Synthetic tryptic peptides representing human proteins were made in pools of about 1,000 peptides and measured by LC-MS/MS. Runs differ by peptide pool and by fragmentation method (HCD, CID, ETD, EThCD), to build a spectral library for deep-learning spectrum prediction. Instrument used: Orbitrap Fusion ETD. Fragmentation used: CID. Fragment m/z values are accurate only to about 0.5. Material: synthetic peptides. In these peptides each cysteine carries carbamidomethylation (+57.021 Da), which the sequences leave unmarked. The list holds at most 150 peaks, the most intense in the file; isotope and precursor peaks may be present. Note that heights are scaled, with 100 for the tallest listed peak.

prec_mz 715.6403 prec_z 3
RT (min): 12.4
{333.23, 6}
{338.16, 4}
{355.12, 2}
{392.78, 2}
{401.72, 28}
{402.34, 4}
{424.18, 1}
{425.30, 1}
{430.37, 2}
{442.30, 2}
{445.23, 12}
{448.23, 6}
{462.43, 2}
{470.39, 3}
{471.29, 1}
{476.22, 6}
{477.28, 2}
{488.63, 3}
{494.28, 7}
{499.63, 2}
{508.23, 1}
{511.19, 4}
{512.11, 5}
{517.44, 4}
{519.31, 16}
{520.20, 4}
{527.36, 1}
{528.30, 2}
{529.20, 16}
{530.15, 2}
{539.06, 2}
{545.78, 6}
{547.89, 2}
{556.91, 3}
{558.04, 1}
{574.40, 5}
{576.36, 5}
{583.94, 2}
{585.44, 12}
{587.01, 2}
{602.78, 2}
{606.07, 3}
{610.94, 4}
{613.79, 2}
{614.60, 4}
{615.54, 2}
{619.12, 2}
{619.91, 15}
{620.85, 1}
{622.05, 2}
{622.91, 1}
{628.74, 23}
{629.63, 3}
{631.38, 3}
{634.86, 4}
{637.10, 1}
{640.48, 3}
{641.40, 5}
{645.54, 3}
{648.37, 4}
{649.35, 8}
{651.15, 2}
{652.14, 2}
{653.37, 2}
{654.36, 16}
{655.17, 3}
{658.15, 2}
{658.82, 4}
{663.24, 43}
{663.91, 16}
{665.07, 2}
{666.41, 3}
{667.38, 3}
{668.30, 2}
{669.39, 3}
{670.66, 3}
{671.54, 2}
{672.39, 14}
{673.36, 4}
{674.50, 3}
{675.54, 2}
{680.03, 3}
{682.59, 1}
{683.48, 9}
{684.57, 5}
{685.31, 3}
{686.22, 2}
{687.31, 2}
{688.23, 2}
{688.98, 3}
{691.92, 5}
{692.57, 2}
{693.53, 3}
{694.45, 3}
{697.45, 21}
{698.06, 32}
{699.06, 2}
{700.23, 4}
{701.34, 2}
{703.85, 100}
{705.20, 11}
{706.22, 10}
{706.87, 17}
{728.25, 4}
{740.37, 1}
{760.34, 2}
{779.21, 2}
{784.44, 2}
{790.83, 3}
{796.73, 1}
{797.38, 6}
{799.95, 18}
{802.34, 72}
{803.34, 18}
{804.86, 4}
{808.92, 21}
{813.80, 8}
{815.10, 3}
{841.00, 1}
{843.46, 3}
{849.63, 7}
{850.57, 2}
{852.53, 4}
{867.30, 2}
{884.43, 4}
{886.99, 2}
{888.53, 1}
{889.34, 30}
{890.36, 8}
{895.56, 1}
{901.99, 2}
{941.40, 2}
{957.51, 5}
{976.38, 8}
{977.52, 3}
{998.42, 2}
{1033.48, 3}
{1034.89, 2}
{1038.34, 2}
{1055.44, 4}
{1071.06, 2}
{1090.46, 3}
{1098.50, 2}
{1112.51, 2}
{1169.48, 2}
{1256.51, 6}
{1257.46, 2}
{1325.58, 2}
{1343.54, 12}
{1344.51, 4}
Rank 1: QPESSPGGGSGGGGGSSPGEADTGR (confidence 99%)
Modified residues: none; Intensity explained: 47%; Cleavages seen: 14 of 24; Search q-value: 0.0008; Neutral mass: 2143.899 Da; Stretches of unproven order: Q1-S5, P6-G9, T23-R25
Peak annotations: y(3) = 333.23, y(8)++ = 401.72, y(9)++ = 445.23, y(4) = 448.23, b(5)-H2O = 511.19, y(5) = 519.31, y(5) 13C = 520.20, b(5) = 529.20, b(5) 13C = 530.15, y(12)++ = 545.78, b(15)++ = 585.44, y(14)++ = 602.78, b(16)-H2O++ = 619.91, b(16)++ = 628.74, y(6) = 648.37, b(17)-H2O++ = 663.24, b(17)++ = 672.39, y(7) = 705.20, b(9) = 797.38, y(20)-H2O++ = 799.95, y(8) = 802.34, y(8) 13C = 803.34, y(20)++ = 808.92, b(10) = 884.43, y(9) = 889.34, y(9) 13C = 890.36, y(10) = 976.38, y(10) 13C = 977.52, y(11) = 1033.48, b(13) = 1055.44, y(12) = 1090.46, b(14) = 1112.51, b(15) = 1169.48, b(16) = 1256.51, b(16) 13C = 1257.46, b(17) = 1343.54, b(17) 13C = 1344.51